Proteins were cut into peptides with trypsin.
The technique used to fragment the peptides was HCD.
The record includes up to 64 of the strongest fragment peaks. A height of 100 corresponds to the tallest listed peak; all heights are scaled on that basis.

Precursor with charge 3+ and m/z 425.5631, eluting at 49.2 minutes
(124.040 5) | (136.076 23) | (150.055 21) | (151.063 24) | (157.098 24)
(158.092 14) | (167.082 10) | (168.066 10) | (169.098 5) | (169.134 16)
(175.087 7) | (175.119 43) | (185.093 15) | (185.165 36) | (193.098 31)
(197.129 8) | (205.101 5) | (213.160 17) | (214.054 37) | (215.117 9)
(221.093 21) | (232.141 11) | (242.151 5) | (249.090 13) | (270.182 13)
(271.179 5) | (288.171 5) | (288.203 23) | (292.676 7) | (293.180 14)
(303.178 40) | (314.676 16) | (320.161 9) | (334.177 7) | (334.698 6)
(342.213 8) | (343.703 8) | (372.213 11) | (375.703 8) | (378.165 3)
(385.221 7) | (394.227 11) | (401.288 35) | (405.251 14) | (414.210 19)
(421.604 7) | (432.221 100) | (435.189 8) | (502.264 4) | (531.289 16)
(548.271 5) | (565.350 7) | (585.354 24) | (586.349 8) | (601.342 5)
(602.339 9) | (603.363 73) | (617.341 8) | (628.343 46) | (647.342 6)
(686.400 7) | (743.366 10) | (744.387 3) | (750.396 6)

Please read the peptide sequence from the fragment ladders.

With m/z 425.5631 and charge 3+, the precursor has a neutral mass of 1273.667 Da.

y series (read from the C-terminus; start 19.018, water plus a proton):
y1 175.119: +156.101 = R
y2 232.141: +57.022 = G
y3 303.178: +71.037 = A
y4 432.221: +129.043 = E
y5 531.289: +99.068 = V
y6 628.343: +97.054 = P
y7 743.366: +115.023 = D
Last y ion to whole peptide (MH+): 531.31 = residues not identified by this step

b series, reading in from the N-terminus, initial value a proton (1.007):
b2 213.160: +212.153 = possibly L/I + V (order not shown)
b3 270.182: +57.022 = G
b? 647.342: +377.160 = residues not identified by this step
b? 744.387: +97.045 = P

Given the precursor mass, the b ion at 270.182 and the y ion at 743.366 break bonds that are 262.13 apart: possibly V + Y (order not shown)

Sequence with mass gaps: {212.153}G{262.13}DPVEAGR.

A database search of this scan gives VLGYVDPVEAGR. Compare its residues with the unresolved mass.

212.153 Da is VL, whose residues add up to 212.152.
262.13 Da is YV, whose residues add up to 262.132.
Total: 1273.667 Da calculated, 1273.667 Da from the precursor.

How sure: confident
Fragment annotation:
136.076: imm Y
158.092: y(1)-NH3
169.134: PV-CO internal
175.119: y(1)
185.165: a(2)
193.098: GY-CO internal
197.129: PV internal
213.160: b(2)
215.117: y(2)-NH3
221.093: GY internal
232.141: y(2)
270.182: b(3)
303.178: y(3)
314.676: y(6)^2
320.161: GYV internal
334.177: LGY internal
378.165: YVD internal
414.210: y(4)-H2O
432.221: y(4)
435.189: GYVD internal
531.289: y(5)
628.343: y(6)
647.342: b(6)
743.366: y(7)
744.387: b(7)